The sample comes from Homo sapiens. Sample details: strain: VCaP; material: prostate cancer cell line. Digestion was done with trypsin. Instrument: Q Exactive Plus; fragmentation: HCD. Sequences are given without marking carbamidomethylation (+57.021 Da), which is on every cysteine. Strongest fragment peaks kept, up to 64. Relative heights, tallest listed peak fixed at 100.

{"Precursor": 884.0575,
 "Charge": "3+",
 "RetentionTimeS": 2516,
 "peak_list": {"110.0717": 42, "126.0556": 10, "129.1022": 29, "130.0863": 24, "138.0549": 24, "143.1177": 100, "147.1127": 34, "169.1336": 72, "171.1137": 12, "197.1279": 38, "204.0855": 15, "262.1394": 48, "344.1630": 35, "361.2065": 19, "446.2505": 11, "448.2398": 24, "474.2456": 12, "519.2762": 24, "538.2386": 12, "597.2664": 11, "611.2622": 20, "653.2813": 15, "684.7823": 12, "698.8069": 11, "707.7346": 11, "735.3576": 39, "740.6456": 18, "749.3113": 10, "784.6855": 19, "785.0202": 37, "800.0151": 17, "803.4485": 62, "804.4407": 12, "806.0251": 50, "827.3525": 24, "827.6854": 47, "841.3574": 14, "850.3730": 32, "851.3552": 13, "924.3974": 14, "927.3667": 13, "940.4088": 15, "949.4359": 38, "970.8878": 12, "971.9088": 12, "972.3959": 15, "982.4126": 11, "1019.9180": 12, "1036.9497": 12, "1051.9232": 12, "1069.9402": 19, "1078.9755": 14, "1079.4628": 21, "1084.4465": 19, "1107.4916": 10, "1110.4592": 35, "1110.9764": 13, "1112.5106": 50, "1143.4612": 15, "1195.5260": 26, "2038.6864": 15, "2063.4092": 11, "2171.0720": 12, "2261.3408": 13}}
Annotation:
imm H 110.0717
y1-H2O 129.1022
y1-NH3 130.0863
a2 143.1177
y1 147.1127
b2 171.1137
y2 262.1394
internal PVM(+15.99) 344.1630
y3 361.2065
y4 448.2398
y5 519.2762
y12²⁺ 698.8069
y7 735.3576
y22³⁺ 827.3525
y22³⁺ M+1 827.6854
y8 850.3730
b15²⁺ 851.3552
y9 949.4359
y17²⁺ 971.9088
y10 1112.5106
Best match: GIPVM(+15.99)GHSEGICHM(+15.99)YVDSEASVDK
P(correct): 99%
Modifications: oxidation on M5 and oxidation on M14
Calculated mass: 2649.1509 Da
Precursor mass error: -0.1 ppm
Share of listed intensity explained: 44%
Cleavages seen: 12 of 23
Taxon: Homo sapiens
Precursor neutral mass: 2649.151 Da